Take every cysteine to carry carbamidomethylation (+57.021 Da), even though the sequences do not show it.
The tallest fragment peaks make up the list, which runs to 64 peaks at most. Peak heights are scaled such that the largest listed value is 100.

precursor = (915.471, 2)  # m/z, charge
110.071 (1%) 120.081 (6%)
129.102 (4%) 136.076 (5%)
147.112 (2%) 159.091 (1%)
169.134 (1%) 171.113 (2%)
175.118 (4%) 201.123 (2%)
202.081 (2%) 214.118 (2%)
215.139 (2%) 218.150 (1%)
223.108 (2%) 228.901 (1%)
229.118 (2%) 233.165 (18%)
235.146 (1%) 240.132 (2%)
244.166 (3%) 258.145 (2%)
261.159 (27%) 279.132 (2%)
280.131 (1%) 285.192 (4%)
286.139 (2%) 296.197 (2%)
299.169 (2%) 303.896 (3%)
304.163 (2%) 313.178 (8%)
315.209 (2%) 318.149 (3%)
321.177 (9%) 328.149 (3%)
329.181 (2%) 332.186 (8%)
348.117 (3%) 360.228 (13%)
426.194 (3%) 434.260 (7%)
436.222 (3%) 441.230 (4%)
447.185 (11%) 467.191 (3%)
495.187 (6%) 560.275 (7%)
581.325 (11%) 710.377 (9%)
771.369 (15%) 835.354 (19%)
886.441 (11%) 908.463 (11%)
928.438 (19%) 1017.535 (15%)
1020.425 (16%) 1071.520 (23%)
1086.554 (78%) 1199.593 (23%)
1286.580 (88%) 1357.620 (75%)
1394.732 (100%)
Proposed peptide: FIVLASDGVW(diox)EFISSK
Certainty: 0.90
Elemental formula: C86H128N18O26
Calculated mass: 1828.9247 Da
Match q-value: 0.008
Residues the ladder does not order: F1-I2, S6-V9
Interpreted peaks:
y1+: 147.112
y3+: 321.177
y4+: 434.260
y5+: 581.325
y6+: 710.377
y7+: 928.438
y11+: 1286.580
y12+: 1357.620
b2+: 261.159
b3+: 360.228
y1-H2O+: 129.102
a2+: 233.165
VW(diox)E internal: 447.185
W(diox)EF internal: 495.187
imm(F): 120.081
imm(W): 159.091

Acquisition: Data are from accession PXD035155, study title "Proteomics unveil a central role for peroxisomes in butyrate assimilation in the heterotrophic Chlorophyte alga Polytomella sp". Organism(s): Polytomella sp. SAG 198.80. Sample details: strain: SAG 198.80; material: cells; medium: HAP medium with acetate (1 gC/L); time: exponential growth phase. The protease used was trypsin. The experiment used Q Exactive HF as its mass spectrometer.